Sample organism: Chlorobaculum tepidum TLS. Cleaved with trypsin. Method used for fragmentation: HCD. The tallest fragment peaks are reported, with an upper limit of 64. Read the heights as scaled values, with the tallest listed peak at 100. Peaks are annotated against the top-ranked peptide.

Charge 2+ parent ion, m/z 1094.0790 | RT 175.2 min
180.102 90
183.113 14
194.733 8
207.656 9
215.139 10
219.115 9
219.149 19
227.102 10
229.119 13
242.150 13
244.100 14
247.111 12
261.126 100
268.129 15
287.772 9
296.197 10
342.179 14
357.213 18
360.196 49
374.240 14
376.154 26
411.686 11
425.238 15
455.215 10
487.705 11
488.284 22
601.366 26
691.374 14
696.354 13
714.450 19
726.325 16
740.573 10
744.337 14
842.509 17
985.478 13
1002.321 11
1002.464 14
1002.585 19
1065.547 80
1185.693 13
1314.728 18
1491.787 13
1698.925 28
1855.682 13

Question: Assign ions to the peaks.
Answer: b2 = 261.126 | b3-CH4SO = 296.197 | int(LNN) = 342.179 | y3-NH3 = 357.213 | b3 = 360.196 | y3 = 374.240 | int(M[+15.9949]VE) = 376.154 | b4-CH4SO = 425.238 | y4 = 488.284 | y5 = 601.366 | y6 = 714.450 | y7 = 842.509 | y10 = 1185.693 | y11 = 1314.728 | y15 = 1698.925

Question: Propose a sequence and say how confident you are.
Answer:
1. IM[+15.9949]VEPTSVEETIQILNNIK (0.99)

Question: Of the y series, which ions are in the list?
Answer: y3, y4, y5, y6, y7, y10, y11 and y15.

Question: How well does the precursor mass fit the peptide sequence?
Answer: The expected m/z is 1094.0825, making the error -3.2 ppm.